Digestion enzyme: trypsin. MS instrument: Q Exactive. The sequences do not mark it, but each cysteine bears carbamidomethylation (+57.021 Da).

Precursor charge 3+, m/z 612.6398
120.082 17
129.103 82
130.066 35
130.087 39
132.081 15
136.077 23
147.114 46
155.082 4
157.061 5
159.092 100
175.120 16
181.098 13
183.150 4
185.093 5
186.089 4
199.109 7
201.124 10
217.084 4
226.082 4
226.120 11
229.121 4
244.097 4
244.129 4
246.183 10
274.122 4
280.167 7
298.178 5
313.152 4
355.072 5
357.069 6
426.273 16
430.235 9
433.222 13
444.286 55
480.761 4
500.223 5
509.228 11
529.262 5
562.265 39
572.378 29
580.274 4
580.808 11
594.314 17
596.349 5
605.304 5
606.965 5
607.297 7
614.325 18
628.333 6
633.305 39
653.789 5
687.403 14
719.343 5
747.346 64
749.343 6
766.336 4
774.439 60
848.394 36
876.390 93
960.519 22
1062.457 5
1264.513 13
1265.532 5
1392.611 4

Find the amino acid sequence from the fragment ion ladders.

The precursor has m/z 612.6398 and charge 3+, which gives a neutral mass of 1834.898 Da.

Here is the y series, read from the C-terminus and starting from water plus a proton (19.018):
y1 147.114: +128.096 = K
y2 246.183: +99.069 = V
y4 444.286: +198.103 = a gap that could be P + T
y5 572.378: +128.092 = K
y6 687.403: +115.025 = D
y7 774.439: +87.036 = S
y8 960.519: +186.080 = W
Intact peptide (MH+) less the final y ion: 875.39 = residues not identified by this step

The b ions, taken from the N-terminus, build up from a proton (1.007):
b? 433.222: +432.215 = residues not identified by this step
b? 562.265: +129.043 = E
b? 633.305: +71.040 = A
b? 747.346: +114.041 = N
b? 876.390: +129.044 = E
b? 1062.457: +186.067 = W
b? 1264.513: +202.056 = a gap that could be D + S
b? 1392.611: +128.098 = K

Reading, N- to C-terminus: <gap 432.215>EANEWSDK<gap 198.103>VK (unresolved stretches are given as masses).

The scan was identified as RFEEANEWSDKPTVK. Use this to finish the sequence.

432.215 Da is RFE, whose residues add up to 432.212.
198.103 Da is PT, whose residues add up to 198.100.
The whole peptide comes to 1834.885 Da, against 1834.898 measured.

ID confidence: secure, 99%
Explained peaks:
* 120.08 = immonium F
* 129.10 = y1-H2O
* 130.09 = y1-NH3
* 147.11 = y1
* 159.09 = immonium W
* 181.10 = int. PT-H2O
* 186.09 = int. AN
* 199.11 = int. PT
* 201.12 = int. TV
* 244.13 = int. DK
* 246.18 = y2
* 274.12 = int. WS
* 280.17 = int. PTV-H2O
* 298.18 = int. PTV
* 426.27 = y4-H2O
* 433.22 = b3
* 444.29 = y4
* 480.76 = y8^2+
* 562.27 = b4
* 572.38 = y5
* 605.30 = a5
* 606.97 = precursor-NH3^3+
* 607.30 = precursor-NH3^3+ M+1
* 633.31 = b5
* 687.40 = y6
* 747.35 = b6
* 774.44 = y7
* 848.39 = a7
* 876.39 = b7
* 960.52 = y8
* 1062.46 = b8
* 1264.51 = b10
* 1392.61 = b11